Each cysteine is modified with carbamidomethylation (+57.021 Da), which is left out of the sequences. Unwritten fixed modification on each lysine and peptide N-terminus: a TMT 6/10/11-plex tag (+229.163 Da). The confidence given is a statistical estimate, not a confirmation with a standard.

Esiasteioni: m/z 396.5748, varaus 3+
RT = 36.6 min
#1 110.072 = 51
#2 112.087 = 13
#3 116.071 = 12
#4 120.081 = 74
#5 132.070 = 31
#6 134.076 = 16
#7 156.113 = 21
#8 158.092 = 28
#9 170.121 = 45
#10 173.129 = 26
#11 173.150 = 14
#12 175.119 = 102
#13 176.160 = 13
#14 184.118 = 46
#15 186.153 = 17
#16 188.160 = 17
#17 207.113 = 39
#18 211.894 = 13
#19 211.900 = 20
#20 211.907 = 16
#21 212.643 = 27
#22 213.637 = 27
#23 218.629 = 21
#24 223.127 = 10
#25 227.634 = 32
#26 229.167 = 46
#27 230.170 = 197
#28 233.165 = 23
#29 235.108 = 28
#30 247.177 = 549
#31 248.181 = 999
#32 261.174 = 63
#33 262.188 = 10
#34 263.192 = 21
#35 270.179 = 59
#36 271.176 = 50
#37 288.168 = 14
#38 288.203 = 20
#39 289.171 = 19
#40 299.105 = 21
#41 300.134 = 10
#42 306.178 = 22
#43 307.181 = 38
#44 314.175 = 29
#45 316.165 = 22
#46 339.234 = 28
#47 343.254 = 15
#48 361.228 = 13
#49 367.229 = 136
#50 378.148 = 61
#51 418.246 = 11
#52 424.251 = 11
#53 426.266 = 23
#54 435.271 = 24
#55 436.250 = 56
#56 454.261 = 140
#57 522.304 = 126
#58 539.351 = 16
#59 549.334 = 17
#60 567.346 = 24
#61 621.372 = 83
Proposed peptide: HSIVSFIR
Certainty: very strong
Modified residues: only the fixed ones
Formula: C52[13C]4H91N14[15N]O13
Calculated mass: 1186.7025 Da
Explained intensity: 35%
Cleavages seen: 7 of 7
Organism: Synechococcus elongatus
Neutral mass: 1186.703 Da
Peak assignments: immonium H = 110.072 | immonium R-NH3 = 112.087 | immonium F = 120.081 | y1-NH3 = 158.092 | y1 = 175.119 | b1^2 = 184.118 | b2-H2O^2 = 218.629 | b2^2 = 227.634 | cleaved tag = 230.170 | y2-NH3 = 271.176 | y2 = 288.203 | a1 = 339.234 | b1 = 367.229 | y3-NH3 = 418.246 | a2 = 426.266 | y3 = 435.271 | b2-H2O = 436.250 | b2 = 454.261 | y4 = 522.304 | a3 = 539.351 | b3-H2O = 549.334 | b3 = 567.346 | y5 = 621.372

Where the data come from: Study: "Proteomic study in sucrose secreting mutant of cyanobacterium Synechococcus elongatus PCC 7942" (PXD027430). Species of origin: Synechococcus elongatus PCC 7942 = FACHB-805. Sample conditions: strain: PCC 7942. Enzyme used for proteolysis: trypsin. Data acquired on Q Exactive HF.